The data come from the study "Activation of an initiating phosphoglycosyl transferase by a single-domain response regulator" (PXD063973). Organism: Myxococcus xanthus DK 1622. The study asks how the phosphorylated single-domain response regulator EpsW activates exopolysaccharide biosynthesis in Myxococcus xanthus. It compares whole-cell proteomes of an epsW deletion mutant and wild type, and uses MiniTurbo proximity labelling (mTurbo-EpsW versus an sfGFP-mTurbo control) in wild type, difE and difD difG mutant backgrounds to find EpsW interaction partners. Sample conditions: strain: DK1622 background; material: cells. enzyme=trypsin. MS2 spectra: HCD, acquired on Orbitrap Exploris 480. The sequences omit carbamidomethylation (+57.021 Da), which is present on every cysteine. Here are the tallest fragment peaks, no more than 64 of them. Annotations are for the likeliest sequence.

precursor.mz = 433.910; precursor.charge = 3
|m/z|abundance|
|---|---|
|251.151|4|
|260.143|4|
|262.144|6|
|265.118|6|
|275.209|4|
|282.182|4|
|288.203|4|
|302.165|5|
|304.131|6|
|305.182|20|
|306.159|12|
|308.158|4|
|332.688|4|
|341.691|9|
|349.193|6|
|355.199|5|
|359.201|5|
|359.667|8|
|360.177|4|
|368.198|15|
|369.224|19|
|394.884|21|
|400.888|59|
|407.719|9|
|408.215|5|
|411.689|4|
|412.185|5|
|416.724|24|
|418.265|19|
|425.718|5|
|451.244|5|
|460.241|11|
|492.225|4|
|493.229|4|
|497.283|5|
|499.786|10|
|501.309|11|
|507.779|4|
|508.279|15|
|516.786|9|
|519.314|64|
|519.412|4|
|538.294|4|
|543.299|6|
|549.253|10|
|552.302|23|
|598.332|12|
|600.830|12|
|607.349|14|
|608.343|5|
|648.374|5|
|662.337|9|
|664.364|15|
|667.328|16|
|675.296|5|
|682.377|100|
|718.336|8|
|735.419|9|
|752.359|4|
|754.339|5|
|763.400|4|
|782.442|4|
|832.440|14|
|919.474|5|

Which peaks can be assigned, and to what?
y3 at 369.224 | y4 at 497.283 | y5 at 598.332 | y6++ at 368.198 | y7 at 832.440 | y7++ at 416.724 | y8 at 919.474 | y8++ at 460.241 | y9++ at 516.786 | y10++ at 552.302 | y11++ at 600.830 | y11+++ at 400.888 | y7-H2O++ at 407.719 | y7-NH3++ at 408.215 | y9-H2O++ at 507.779 | y10-H2O++ at 543.299 | PAL internal at 282.182

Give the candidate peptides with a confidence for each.
VPALSPHTQPPR, 99%
Further peaks fit a co-eluting peptide: DAYTLSAK/2 at m/z 434.72, with y3 at 305.182 | y4 at 418.265 | y5 at 519.314 | y6 at 682.377